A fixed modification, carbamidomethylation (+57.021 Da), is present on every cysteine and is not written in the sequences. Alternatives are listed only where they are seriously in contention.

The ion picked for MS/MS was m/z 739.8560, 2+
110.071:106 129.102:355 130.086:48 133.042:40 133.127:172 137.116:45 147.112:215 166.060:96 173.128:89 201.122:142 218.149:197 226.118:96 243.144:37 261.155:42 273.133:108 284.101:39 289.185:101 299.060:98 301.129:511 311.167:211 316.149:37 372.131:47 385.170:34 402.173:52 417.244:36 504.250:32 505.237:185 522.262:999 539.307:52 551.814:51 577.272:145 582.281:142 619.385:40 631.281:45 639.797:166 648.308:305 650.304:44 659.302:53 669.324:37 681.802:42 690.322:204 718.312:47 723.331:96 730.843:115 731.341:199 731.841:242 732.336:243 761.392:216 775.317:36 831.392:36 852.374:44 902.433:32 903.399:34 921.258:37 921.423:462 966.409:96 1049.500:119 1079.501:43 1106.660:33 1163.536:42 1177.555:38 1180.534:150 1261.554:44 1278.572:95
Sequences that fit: {"VTDNKCIACQAAK": 0.99}
Explained intensity: 49%
Protein match: Nuclear pore complex protein Nup153 (NUP153, P49790)
Position in protein: 673-685
Taxon: Homo sapiens
Fragment ions:
110.071 106 none
129.102 355 y1-H2O
130.086 48 y1-NH3
133.042 40 C(cam) immonium
133.127 172 none
137.116 45 none
147.112 215 y1
166.060 96 none
173.128 89 a2
201.122 142 b2
218.149 197 y2
226.118 96 none
243.144 37 none
261.155 42 none
273.133 108 none
284.101 39 none
289.185 101 y3
299.060 98 none
301.129 511 none
311.167 211 none
316.149 37 b3
372.131 47 none
385.170 34 none
402.173 52 none
417.244 36 y4
504.250 32 none
505.237 185 none
522.262 999 none
539.307 52 none
551.814 51 none
577.272 145 y5
582.281 142 y10^2
619.385 40 none
631.281 45 b11^2
639.797 166 y11^2
648.308 305 y6
650.304 44 none
659.302 53 none
669.324 37 none
681.802 42 y12-NH3^2
690.322 204 y12^2
718.312 47 b6
723.331 96 none
730.843 115 p-H2O^2
731.341 199 p-NH3^2
731.841 242 p-NH3^2 M+1
732.336 243 none
761.392 216 y7
775.317 36 none
831.392 36 b7
852.374 44 none
902.433 32 b8
903.399 34 none
921.258 37 none
921.423 462 y8
966.409 96 none
1049.500 119 y9
1079.501 43 none
1106.660 33 none
1163.536 42 none
1177.555 38 none
1180.534 150 none
1261.554 44 b11
1278.572 95 y11

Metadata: The biological material was derived from Homo sapiens. The digest was prepared with trypsin. MS/MS fragmentation: HCD.